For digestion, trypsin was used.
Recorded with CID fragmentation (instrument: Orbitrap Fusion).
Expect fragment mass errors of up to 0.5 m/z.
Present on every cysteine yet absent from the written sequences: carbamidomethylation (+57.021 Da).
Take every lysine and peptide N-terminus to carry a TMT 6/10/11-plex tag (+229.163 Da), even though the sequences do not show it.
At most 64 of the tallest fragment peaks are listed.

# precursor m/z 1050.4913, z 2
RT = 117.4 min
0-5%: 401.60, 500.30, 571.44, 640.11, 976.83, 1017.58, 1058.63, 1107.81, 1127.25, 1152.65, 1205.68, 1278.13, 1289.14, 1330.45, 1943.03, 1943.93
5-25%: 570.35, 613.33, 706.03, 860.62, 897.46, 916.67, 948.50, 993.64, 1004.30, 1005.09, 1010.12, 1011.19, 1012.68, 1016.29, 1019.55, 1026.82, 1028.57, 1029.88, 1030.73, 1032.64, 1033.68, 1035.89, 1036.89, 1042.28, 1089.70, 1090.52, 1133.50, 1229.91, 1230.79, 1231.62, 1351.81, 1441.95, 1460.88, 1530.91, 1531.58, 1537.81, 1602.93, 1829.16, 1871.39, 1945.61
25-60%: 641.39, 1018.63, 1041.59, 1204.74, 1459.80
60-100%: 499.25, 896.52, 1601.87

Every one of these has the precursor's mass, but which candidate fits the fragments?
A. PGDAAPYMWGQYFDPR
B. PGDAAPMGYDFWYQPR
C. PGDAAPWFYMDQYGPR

Answer: B
Count of matched b and y ions: 8 for A, 14 for B and 8 for C.

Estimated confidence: 99%
Peak assignments: 896.52 [y6+]; 1231.62 [y9+]; 1459.80 [y11+]; 1530.91 [y12+]; 1601.87 [y13+]; 499.25 [b3+]; 570.35 [b4+]; 641.39 [b5+]; 1089.70 [b9+]; 1204.74 [b10+]; 1351.81 [b11+]; 1537.81 [b12+]; 1829.16 [b14+]; 993.64 [y7-H2O+]; 613.33 [a5+]; 1041.59 [p-H2O++]; 500.30 [b3+ isotope]; 571.44 [b4+ isotope]; 897.46 [y6+ isotope]; 1205.68 [b10+ isotope]; 1460.88 [y11+ isotope]; 1602.93 [y13+ isotope]